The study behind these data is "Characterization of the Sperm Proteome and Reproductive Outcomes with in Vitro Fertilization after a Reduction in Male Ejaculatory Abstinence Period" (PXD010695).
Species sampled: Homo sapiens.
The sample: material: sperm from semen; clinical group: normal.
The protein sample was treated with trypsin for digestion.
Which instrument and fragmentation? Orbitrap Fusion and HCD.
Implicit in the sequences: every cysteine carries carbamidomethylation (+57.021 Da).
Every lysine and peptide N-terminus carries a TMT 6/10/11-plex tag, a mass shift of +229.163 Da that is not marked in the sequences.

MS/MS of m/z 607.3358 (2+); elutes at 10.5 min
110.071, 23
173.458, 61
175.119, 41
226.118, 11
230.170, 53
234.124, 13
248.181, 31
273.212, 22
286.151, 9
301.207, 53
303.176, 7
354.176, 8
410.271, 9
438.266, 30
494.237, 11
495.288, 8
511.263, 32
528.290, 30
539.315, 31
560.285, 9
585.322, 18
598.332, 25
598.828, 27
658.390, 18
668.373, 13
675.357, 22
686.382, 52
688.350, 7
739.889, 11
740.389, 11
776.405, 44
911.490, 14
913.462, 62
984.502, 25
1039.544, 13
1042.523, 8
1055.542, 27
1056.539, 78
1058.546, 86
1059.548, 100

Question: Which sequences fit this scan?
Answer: AHTFPQQR, 99%

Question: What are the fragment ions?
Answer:
110.071 → H immonium
175.119 → y1
226.118 → int PQ
230.170 → intact tag
273.212 → a1
286.151 → y2-NH3
301.207 → b1
303.176 → y2
354.176 → int PQQ
410.271 → a2
438.266 → b2
511.263 → y4-NH3
528.290 → y4
539.315 → b3
598.332 → precursor-H2O 2+
598.828 → precursor-NH3 2+
658.390 → a4
668.373 → b4-H2O
675.357 → y5
686.382 → b4
776.405 → y6
911.490 → b6
913.462 → y7
1039.544 → b7

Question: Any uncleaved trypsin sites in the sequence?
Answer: None present.

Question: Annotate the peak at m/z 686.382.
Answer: You are looking at b4 at m/z 686.382, which corresponds to the first 4 residues (AHTF), charge 1+.

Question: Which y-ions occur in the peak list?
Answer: y1, y2, y4, y5, y6 and y7.

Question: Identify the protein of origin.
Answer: Testis anion transporter 1 (SLC26A8, Q96RN1), residues 920 to 927.